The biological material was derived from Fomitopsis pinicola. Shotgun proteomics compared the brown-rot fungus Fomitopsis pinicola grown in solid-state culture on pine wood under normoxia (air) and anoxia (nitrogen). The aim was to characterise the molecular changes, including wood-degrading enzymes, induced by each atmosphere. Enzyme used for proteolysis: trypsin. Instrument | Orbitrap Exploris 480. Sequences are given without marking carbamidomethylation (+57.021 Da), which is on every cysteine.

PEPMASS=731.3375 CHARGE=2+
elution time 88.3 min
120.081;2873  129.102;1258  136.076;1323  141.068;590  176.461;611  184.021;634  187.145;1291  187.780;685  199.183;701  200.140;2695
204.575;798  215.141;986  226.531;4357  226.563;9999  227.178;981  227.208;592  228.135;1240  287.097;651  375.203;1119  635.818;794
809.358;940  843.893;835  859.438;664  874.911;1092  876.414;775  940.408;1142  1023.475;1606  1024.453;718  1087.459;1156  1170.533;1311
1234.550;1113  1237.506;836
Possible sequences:
#1 NLFFMEAM[+15.9949]WTR, probability 80%
#2 NLFFM[+15.9949]EAMWTR, probability 10%
Localization is not certain.
Annotated peaks for the first candidate:
mz,ion
120.081,imm F
200.140,a2
228.135,b2
375.203,b3
809.358,y6
940.408,y7
1023.475,y8-CH4SO
1087.459,y8
1234.550,y9